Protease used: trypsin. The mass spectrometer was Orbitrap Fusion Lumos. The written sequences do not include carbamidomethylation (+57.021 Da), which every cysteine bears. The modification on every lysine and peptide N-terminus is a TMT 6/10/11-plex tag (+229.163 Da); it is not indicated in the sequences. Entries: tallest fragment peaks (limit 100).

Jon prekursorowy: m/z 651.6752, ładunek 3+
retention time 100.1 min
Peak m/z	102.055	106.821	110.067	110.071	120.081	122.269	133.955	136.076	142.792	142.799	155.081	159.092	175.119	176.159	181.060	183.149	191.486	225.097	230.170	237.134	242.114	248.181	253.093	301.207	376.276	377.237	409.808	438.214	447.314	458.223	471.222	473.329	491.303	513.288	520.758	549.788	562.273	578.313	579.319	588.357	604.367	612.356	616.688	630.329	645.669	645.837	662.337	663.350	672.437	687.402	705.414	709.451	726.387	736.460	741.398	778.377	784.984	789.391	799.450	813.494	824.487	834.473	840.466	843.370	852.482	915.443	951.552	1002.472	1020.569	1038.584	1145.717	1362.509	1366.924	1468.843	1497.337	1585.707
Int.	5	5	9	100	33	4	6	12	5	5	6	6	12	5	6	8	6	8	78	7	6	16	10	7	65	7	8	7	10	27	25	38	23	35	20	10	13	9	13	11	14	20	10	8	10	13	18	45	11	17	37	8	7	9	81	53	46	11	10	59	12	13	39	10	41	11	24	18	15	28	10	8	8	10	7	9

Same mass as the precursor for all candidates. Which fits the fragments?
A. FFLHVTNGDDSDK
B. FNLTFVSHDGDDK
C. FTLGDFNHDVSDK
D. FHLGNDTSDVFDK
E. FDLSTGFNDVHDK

B, i.e. FNLTFVSHDGDDK. Number of matched b and y ions: 3 for A, 14 for B, 3 for C, 4 for D and 3 for E.

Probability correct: 99%
Peaks accounted for: 376.276 -> y1, 491.303 -> y2, 663.350 -> y4, 778.377 -> y5, 915.443 -> y6, 458.223 -> y6^2, 1002.472 -> y7, 377.237 -> b1, 604.367 -> b3, 705.414 -> b4, 852.482 -> b5, 951.552 -> b6, 1038.584 -> b7, 645.837 -> b9^2, 687.402 -> b4-18, 834.473 -> b5-18, 1020.569 -> b7-18, 579.319 -> b8-18^2, 824.487 -> a5, 645.669 -> p-18^3, 225.097 -> int. SH, 253.093 -> int. HD, 110.071 -> imm(H), 120.081 -> imm(F), 230.170 -> tag ion